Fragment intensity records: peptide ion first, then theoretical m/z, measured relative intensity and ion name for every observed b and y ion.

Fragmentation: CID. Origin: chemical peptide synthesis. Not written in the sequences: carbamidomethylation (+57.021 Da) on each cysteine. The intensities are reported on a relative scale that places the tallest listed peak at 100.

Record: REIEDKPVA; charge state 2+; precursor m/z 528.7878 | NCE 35
1) moz: 189.123; abundance: 2; id: y2
2) moz: 264.642; abundance: 1; id: b4^2
3) moz: 265.153; abundance: 1; id: y5^2
4) moz: 286.151; abundance: 46; id: b2
5) moz: 286.176; abundance: 46; id: y3
6) moz: 322.156; abundance: 1; id: b5^2
7) moz: 386.203; abundance: 1; id: b6^2
8) moz: 386.216; abundance: 1; id: y7^2
9) moz: 399.235; abundance: 16; id: b3
10) moz: 414.271; abundance: 14; id: y4
11) moz: 434.730; abundance: 21; id: b7^2
12) moz: 450.737; abundance: 1; id: y8^2
13) moz: 484.264; abundance: 87; id: b8^2
14) moz: 529.298; abundance: 1; id: y5
15) moz: 643.305; abundance: 53; id: b5
16) moz: 658.341; abundance: 1; id: y6
17) moz: 771.400; abundance: 100; id: b6
18) moz: 771.425; abundance: 100; id: y7
19) moz: 868.452; abundance: 1; id: b7
20) moz: 900.467; abundance: 1; id: y8
21) moz: 967.521; abundance: 1; id: b8

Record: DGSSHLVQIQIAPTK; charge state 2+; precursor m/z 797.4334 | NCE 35
1) moz: 248.160; abundance: 2; id: y2
2) moz: 260.088; abundance: 1; id: b3
3) moz: 345.213; abundance: 36; id: y3
4) moz: 347.120; abundance: 1; id: b4
5) moz: 412.698; abundance: 1; id: b8^2
6) moz: 416.250; abundance: 27; id: y4
7) moz: 469.241; abundance: 3; id: b9^2
8) moz: 484.179; abundance: 12; id: b5
9) moz: 499.306; abundance: 1; id: y9^2
10) moz: 529.334; abundance: 7; id: y5
11) moz: 533.270; abundance: 4; id: b10^2
12) moz: 589.812; abundance: 3; id: b11^2
13) moz: 597.263; abundance: 44; id: b6
14) moz: 624.377; abundance: 30; id: y11^2
15) moz: 625.330; abundance: 10; id: b12^2
16) moz: 657.393; abundance: 22; id: y6
17) moz: 667.893; abundance: 10; id: y12^2
18) moz: 696.331; abundance: 46; id: b7
19) moz: 711.409; abundance: 12; id: y13^2
20) moz: 724.381; abundance: 6; id: b14^2
21) moz: 739.920; abundance: 100; id: y14^2
22) moz: 770.477; abundance: 31; id: y7
23) moz: 824.390; abundance: 15; id: b8
24) moz: 898.536; abundance: 49; id: y8
25) moz: 937.474; abundance: 25; id: b9
26) moz: 997.604; abundance: 70; id: y9
27) moz: 1065.532; abundance: 17; id: b10
28) moz: 1110.688; abundance: 40; id: y10
29) moz: 1178.616; abundance: 31; id: b11
30) moz: 1247.747; abundance: 5; id: y11
31) moz: 1249.654; abundance: 54; id: b12
32) moz: 1334.779; abundance: 1; id: y12
33) moz: 1346.706; abundance: 1; id: b13
34) moz: 1421.811; abundance: 1; id: y13
35) moz: 1447.754; abundance: 3; id: b14
36) moz: 1478.833; abundance: 1; id: y14

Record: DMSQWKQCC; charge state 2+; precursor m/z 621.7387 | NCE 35
1) moz: 179.048; abundance: 7; id: y1
2) moz: 247.075; abundance: 16; id: b2
3) moz: 298.120; abundance: 3; id: y4^2
4) moz: 334.107; abundance: 10; id: b3
5) moz: 339.079; abundance: 27; id: y2
6) moz: 391.160; abundance: 1; id: y5^2
7) moz: 452.703; abundance: 2; id: b7^2
8) moz: 455.189; abundance: 12; id: y6^2
9) moz: 462.165; abundance: 14; id: b4
10) moz: 467.138; abundance: 15; id: y3
11) moz: 498.705; abundance: 81; id: y7^2
12) moz: 532.718; abundance: 8; id: b8^2
13) moz: 564.225; abundance: 12; id: y8^2
14) moz: 595.233; abundance: 94; id: y4
15) moz: 648.245; abundance: 53; id: b5
16) moz: 776.340; abundance: 9; id: b6
17) moz: 781.312; abundance: 100; id: y5
18) moz: 904.398; abundance: 39; id: b7
19) moz: 909.371; abundance: 18; id: y6
20) moz: 996.403; abundance: 28; id: y7
21) moz: 1064.429; abundance: 50; id: b8
22) moz: 1127.443; abundance: 1; id: y8

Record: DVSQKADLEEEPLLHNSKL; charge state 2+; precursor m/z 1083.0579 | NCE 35
1) moz: 302.135; abundance: 1; id: b3
2) moz: 347.229; abundance: 2; id: y3
3) moz: 430.193; abundance: 3; id: b4
4) moz: 461.272; abundance: 14; id: y4
5) moz: 558.264; abundance: 6; id: b10^2
6) moz: 558.288; abundance: 6; id: b5
7) moz: 590.322; abundance: 1; id: y10^2
8) moz: 598.331; abundance: 38; id: y5
9) moz: 629.325; abundance: 19; id: b6
10) moz: 671.312; abundance: 1; id: b12^2
11) moz: 711.385; abundance: 19; id: y12^2
12) moz: 711.415; abundance: 19; id: y6
13) moz: 744.352; abundance: 38; id: b7
14) moz: 768.899; abundance: 1; id: y13^2
15) moz: 784.396; abundance: 1; id: b14^2
16) moz: 804.417; abundance: 2; id: y14^2
17) moz: 824.499; abundance: 4; id: y7
18) moz: 852.926; abundance: 8; id: b15^2
19) moz: 857.436; abundance: 14; id: b8
20) moz: 868.465; abundance: 19; id: y15^2
21) moz: 909.947; abundance: 17; id: b16^2
22) moz: 921.552; abundance: 100; id: y8
23) moz: 932.494; abundance: 5; id: y16^2
24) moz: 953.463; abundance: 11; id: b17^2
25) moz: 976.010; abundance: 37; id: y17^2
26) moz: 986.479; abundance: 14; id: b9
27) moz: 1017.511; abundance: 85; id: b18^2
28) moz: 1025.544; abundance: 89; id: y18^2
29) moz: 1050.594; abundance: 27; id: y9
30) moz: 1115.521; abundance: 12; id: b10
31) moz: 1179.637; abundance: 30; id: y10
32) moz: 1244.564; abundance: 37; id: b11
33) moz: 1308.679; abundance: 28; id: y11
34) moz: 1341.617; abundance: 1; id: b12
35) moz: 1421.763; abundance: 47; id: y12
36) moz: 1454.701; abundance: 12; id: b13
37) moz: 1536.790; abundance: 25; id: y13
38) moz: 1567.785; abundance: 23; id: b14
39) moz: 1607.828; abundance: 33; id: y14
40) moz: 1704.844; abundance: 17; id: b15
41) moz: 1735.922; abundance: 5; id: y15
42) moz: 1818.887; abundance: 3; id: b16
43) moz: 1863.981; abundance: 1; id: y16
44) moz: 1905.919; abundance: 1; id: b17
45) moz: 1951.013; abundance: 1; id: y17

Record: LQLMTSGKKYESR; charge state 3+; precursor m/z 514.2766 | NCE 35
1) moz: 175.119; abundance: 1; id: y1
2) moz: 242.150; abundance: 14; id: b2
3) moz: 262.151; abundance: 4; id: y2
4) moz: 277.632; abundance: 1; id: y4^2
5) moz: 341.680; abundance: 1; id: y5^2
6) moz: 355.234; abundance: 4; id: b3
7) moz: 391.194; abundance: 1; id: y3
8) moz: 405.727; abundance: 1; id: y6^2
9) moz: 430.239; abundance: 1; id: b8^2
10) moz: 434.238; abundance: 1; id: y7^2
11) moz: 477.754; abundance: 1; id: y8^2
12) moz: 486.274; abundance: 1; id: b4
13) moz: 494.286; abundance: 1; id: b9^2
14) moz: 528.278; abundance: 7; id: y9^2
15) moz: 554.257; abundance: 3; id: y4
16) moz: 575.818; abundance: 1; id: b10^2
17) moz: 587.322; abundance: 1; id: b5
18) moz: 593.798; abundance: 17; id: y10^2
19) moz: 640.339; abundance: 4; id: b11^2
20) moz: 650.340; abundance: 100; id: y11^2
21) moz: 674.354; abundance: 1; id: b6
22) moz: 682.352; abundance: 1; id: y5
23) moz: 714.369; abundance: 15; id: y12^2
24) moz: 731.376; abundance: 3; id: b7
25) moz: 810.447; abundance: 1; id: y6
26) moz: 859.471; abundance: 7; id: b8
27) moz: 867.468; abundance: 1; id: y7
28) moz: 954.500; abundance: 1; id: y8
29) moz: 987.566; abundance: 1; id: b9
30) moz: 1055.548; abundance: 1; id: y9
31) moz: 1150.629; abundance: 1; id: b10

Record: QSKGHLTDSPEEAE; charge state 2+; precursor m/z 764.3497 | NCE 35
1) moz: 219.098; abundance: 1; id: y2
2) moz: 344.193; abundance: 1; id: b3
3) moz: 348.140; abundance: 6; id: y3
4) moz: 401.214; abundance: 1; id: b4
5) moz: 477.183; abundance: 2; id: y4
6) moz: 526.262; abundance: 1; id: b10^2
7) moz: 538.273; abundance: 6; id: b5
8) moz: 564.246; abundance: 1; id: y10^2
9) moz: 574.235; abundance: 61; id: y5
10) moz: 590.783; abundance: 5; id: b11^2
11) moz: 592.757; abundance: 2; id: y11^2
12) moz: 651.357; abundance: 16; id: b6
13) moz: 655.305; abundance: 36; id: b12^2
14) moz: 656.804; abundance: 8; id: y12^2
15) moz: 661.268; abundance: 86; id: y6
16) moz: 690.823; abundance: 100; id: b13^2
17) moz: 700.320; abundance: 14; id: y13^2
18) moz: 752.405; abundance: 3; id: b7
19) moz: 776.294; abundance: 4; id: y7
20) moz: 867.432; abundance: 38; id: b8
21) moz: 877.342; abundance: 35; id: y8
22) moz: 954.464; abundance: 18; id: b9
23) moz: 990.426; abundance: 17; id: y9
24) moz: 1051.517; abundance: 1; id: b10
25) moz: 1127.485; abundance: 4; id: y10
26) moz: 1180.559; abundance: 6; id: b11
27) moz: 1184.507; abundance: 11; id: y11
28) moz: 1309.602; abundance: 2; id: b12
29) moz: 1312.602; abundance: 2; id: y12
30) moz: 1380.639; abundance: 1; id: b13

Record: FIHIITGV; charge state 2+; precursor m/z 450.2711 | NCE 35
1) moz: 175.108; abundance: 36; id: y2
2) moz: 256.155; abundance: 13; id: b4^2
3) moz: 261.160; abundance: 4; id: b2
4) moz: 276.155; abundance: 48; id: y3
5) moz: 312.697; abundance: 3; id: b5^2
6) moz: 320.195; abundance: 3; id: y6^2
7) moz: 363.221; abundance: 3; id: b6^2
8) moz: 376.737; abundance: 11; id: y7^2
9) moz: 389.239; abundance: 9; id: y4
10) moz: 391.732; abundance: 100; id: b7^2
11) moz: 398.219; abundance: 9; id: b3
12) moz: 502.324; abundance: 5; id: y5
13) moz: 511.303; abundance: 21; id: b4
14) moz: 624.387; abundance: 77; id: b5
15) moz: 639.382; abundance: 8; id: y6
16) moz: 725.434; abundance: 71; id: b6
17) moz: 752.466; abundance: 1; id: y7
18) moz: 782.456; abundance: 64; id: b7

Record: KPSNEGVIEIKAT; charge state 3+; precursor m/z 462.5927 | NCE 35
1) moz: 157.097; abundance: 1; id: b3^2
2) moz: 160.102; abundance: 1; id: y3^2
3) moz: 191.103; abundance: 2; id: y2
4) moz: 214.119; abundance: 1; id: b4^2
5) moz: 216.644; abundance: 1; id: y4^2
6) moz: 226.155; abundance: 2; id: b2
7) moz: 278.640; abundance: 1; id: b5^2
8) moz: 281.166; abundance: 4; id: y5^2
9) moz: 307.151; abundance: 2; id: b6^2
10) moz: 313.187; abundance: 1; id: b3
11) moz: 319.198; abundance: 5; id: y3
12) moz: 337.708; abundance: 100; id: y6^2
13) moz: 356.685; abundance: 20; id: b7^2
14) moz: 387.242; abundance: 3; id: y7^2
15) moz: 413.227; abundance: 28; id: b8^2
16) moz: 427.230; abundance: 5; id: b4
17) moz: 432.282; abundance: 26; id: y4
18) moz: 477.748; abundance: 15; id: b9^2
19) moz: 480.274; abundance: 1; id: y9^2
20) moz: 534.290; abundance: 5; id: b10^2
21) moz: 537.295; abundance: 1; id: y10^2
22) moz: 556.273; abundance: 3; id: b5
23) moz: 561.324; abundance: 47; id: y5
24) moz: 598.338; abundance: 8; id: b11^2
25) moz: 613.294; abundance: 11; id: b6
26) moz: 629.338; abundance: 4; id: y12^2
27) moz: 633.856; abundance: 44; id: b12^2
28) moz: 674.408; abundance: 27; id: y6
29) moz: 712.362; abundance: 61; id: b7
30) moz: 773.477; abundance: 1; id: y7
31) moz: 825.446; abundance: 5; id: b8
32) moz: 830.498; abundance: 1; id: y8
33) moz: 954.489; abundance: 1; id: b9
34) moz: 1067.573; abundance: 1; id: b10

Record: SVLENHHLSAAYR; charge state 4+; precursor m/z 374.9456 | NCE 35
1) moz: 169.595; abundance: 1; id: y2^2
2) moz: 175.119; abundance: 1; id: y1
3) moz: 187.108; abundance: 6; id: b2
4) moz: 205.113; abundance: 1; id: y3^2
5) moz: 240.632; abundance: 1; id: y4^2
6) moz: 273.137; abundance: 1; id: b7^3
7) moz: 273.149; abundance: 1; id: y7^3
8) moz: 284.148; abundance: 1; id: y5^2
9) moz: 300.192; abundance: 1; id: b3
10) moz: 310.831; abundance: 1; id: b8^3
11) moz: 318.835; abundance: 1; id: y8^3
12) moz: 338.182; abundance: 2; id: y2
13) moz: 339.842; abundance: 2; id: b9^3
14) moz: 340.672; abundance: 1; id: b6^2
15) moz: 340.690; abundance: 1; id: y6^2
16) moz: 356.849; abundance: 3; id: y9^3
17) moz: 363.521; abundance: 1; id: b10^3
18) moz: 387.200; abundance: 1; id: b11^3
19) moz: 399.863; abundance: 1; id: y10^3
20) moz: 409.201; abundance: 2; id: b7^2
21) moz: 409.219; abundance: 2; id: y3
22) moz: 429.234; abundance: 1; id: b4
23) moz: 437.558; abundance: 100; id: y11^3
24) moz: 441.554; abundance: 1; id: b12^3
25) moz: 465.743; abundance: 1; id: b8^2
26) moz: 470.581; abundance: 5; id: y12^3
27) moz: 477.749; abundance: 1; id: y8^2
28) moz: 480.257; abundance: 2; id: y4
29) moz: 509.259; abundance: 1; id: b9^2
30) moz: 534.770; abundance: 1; id: y9^2
31) moz: 543.277; abundance: 1; id: b5
32) moz: 544.778; abundance: 2; id: b10^2
33) moz: 567.289; abundance: 1; id: y5
34) moz: 580.296; abundance: 1; id: b11^2
35) moz: 599.292; abundance: 1; id: y10^2
36) moz: 655.834; abundance: 1; id: y11^2
37) moz: 680.336; abundance: 1; id: b6
38) moz: 680.373; abundance: 1; id: y6
39) moz: 705.368; abundance: 1; id: y12^2
40) moz: 817.395; abundance: 1; id: b7
41) moz: 817.432; abundance: 1; id: y7